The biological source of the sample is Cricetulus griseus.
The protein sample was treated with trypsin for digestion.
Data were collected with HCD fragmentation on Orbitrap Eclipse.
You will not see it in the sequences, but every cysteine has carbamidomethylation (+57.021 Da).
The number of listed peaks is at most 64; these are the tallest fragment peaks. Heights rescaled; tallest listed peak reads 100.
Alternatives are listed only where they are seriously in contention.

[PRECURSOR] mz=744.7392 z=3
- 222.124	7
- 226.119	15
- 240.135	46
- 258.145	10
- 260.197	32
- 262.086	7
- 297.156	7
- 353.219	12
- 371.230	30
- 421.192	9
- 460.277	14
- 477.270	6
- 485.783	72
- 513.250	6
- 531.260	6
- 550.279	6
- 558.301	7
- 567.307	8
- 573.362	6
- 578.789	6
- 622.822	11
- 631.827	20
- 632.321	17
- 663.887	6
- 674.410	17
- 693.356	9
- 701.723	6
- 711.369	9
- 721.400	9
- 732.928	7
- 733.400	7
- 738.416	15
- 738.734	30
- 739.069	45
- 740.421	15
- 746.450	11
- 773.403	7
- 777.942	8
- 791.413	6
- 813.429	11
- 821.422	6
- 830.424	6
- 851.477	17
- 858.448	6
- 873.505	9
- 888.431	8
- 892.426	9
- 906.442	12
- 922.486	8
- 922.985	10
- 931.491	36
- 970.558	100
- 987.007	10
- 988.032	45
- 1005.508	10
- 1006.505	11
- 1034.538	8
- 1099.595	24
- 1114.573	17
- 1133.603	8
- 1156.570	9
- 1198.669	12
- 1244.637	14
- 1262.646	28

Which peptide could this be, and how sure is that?
EKLCFLDKVEPQATIAEIK 99%

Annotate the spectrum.
226.119 [internal PQ], 240.135 [b2-H2O+], 258.145 [b2+], 260.197 [y2+], 297.156 [internal PQA], 353.219 [b3-H2O+], 371.230 [b3+], 421.192 [internal LCF], 460.277 [y4+], 477.270 [y9-NH3++], 485.783 [y9++], 513.250 [b4-H2O+], 531.260 [b4+], 558.301 [b9-H2O++], 567.307 [b9++], 573.362 [y5+], 622.822 [b10-H2O++], 631.827 [b10++], 663.887 [y12++], 674.410 [y6+], 701.723 [y18+++], 721.400 [y13++], 738.734 [prec-H2O+++], 739.069 [prec-NH3+++], 773.403 [b6-H2O+], 777.942 [y14++], 791.413 [b6+], 821.422 [b14-H2O++], 830.424 [b14++], 851.477 [y15++], 873.505 [y8+], 888.431 [b7-H2O+], 906.442 [b7+], 922.486 [b16++], 922.985 [y16-NH3++], 931.491 [y16++], 970.558 [y9+], 987.007 [b17++], 988.032 [y17++], 1034.538 [b8+], 1099.595 [y10+], 1133.603 [b9+], 1198.669 [y11+], 1244.637 [b10-H2O+], 1262.646 [b10+]